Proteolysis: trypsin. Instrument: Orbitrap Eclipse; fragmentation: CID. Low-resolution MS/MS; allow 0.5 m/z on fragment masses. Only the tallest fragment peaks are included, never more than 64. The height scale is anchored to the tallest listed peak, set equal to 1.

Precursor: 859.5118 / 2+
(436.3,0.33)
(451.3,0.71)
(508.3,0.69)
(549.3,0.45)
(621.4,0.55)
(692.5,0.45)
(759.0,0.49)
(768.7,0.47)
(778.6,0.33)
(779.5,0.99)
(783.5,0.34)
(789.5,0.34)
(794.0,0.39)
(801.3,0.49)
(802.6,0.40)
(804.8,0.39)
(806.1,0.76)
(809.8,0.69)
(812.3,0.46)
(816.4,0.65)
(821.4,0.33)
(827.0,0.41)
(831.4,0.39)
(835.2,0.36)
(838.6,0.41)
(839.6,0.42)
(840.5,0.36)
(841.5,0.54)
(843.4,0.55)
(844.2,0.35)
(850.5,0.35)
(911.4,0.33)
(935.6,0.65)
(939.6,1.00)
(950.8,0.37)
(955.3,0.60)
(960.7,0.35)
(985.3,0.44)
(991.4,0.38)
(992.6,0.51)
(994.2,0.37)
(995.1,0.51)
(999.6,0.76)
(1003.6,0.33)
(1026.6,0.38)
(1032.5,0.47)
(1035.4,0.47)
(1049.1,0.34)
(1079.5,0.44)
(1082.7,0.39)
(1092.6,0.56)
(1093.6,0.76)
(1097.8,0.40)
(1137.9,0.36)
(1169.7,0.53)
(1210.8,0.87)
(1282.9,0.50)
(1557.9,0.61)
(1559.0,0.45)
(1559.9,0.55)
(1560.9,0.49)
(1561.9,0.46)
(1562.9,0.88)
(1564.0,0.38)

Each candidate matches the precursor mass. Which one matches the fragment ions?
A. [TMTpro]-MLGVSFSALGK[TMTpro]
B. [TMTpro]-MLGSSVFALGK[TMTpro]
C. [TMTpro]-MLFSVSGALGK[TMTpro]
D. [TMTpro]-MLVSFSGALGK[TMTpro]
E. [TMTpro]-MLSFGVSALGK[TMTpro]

Option E. b and y ions matched to peaks: 13 for A, 12 for B, 13 for C, 11 for D and 17 for E.

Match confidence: 0.99
Fragment annotation: b1 at 436.3, y1 at 451.3, y2 at 508.3, b2 at 549.3, y3 at 621.4, y4 at 692.5, y5 at 779.5, b4 at 783.5, parent-H2O²⁺ at 850.5, y7 at 935.6, b6 at 939.6, b7 at 1026.6, y8 at 1082.7, y9 at 1169.7, b9 at 1210.8, y10 at 1282.9